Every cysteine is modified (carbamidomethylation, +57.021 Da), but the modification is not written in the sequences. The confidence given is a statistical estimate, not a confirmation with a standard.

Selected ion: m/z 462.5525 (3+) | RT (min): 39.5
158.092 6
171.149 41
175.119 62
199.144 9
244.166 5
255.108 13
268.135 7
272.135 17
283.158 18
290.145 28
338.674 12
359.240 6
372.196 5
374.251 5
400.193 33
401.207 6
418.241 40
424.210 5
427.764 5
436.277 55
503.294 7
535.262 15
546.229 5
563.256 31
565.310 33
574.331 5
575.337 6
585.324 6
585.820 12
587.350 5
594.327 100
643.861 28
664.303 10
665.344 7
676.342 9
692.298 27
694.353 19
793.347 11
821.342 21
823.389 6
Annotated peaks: 175.119: y1 +R, 290.145: y2 +D, 418.241: y3 +K, 565.310: y4 +F, 283.158: y4 2+, 694.353: y5 +E, 823.389: y6 +E, 424.210: y9 3+ +RQY, 272.135: b2 +DR, 400.193: b3 +Q, 563.256: b4 +Y, 692.298: b5 +E, 821.342: b6 +E, 158.092: y1-NH3, 676.342: y5-H2O, 338.674: y5-H2O 2+, 255.108: b2-NH3, 546.229: b4-NH3, 372.196: a3, 535.262: a4, 664.303: a5, 793.347: a6
Proposed sequence: DRQYEEFKDR
Confidence: 0.99
Chemical formula: C59H88N18O21; Theoretical neutral mass: 1384.6371 Da; Error: -1.1 ppm; Source protein: Transcription termination/antitermination protein NusA (nusA, Q5LWL2); Protein positions: 132-141; Neutral mass: 1384.636 Da; Order taken from the database: none

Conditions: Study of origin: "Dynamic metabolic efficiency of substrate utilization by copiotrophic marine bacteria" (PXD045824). Species listed for the study: Alteromonas macleodii and Ruegeria pomeroyi DSS-3. Recorded for this sample: strain: DSS-3; material: cells; medium: glucose + acetate. The protease used was trypsin. Acquisition instrument: Orbitrap Fusion.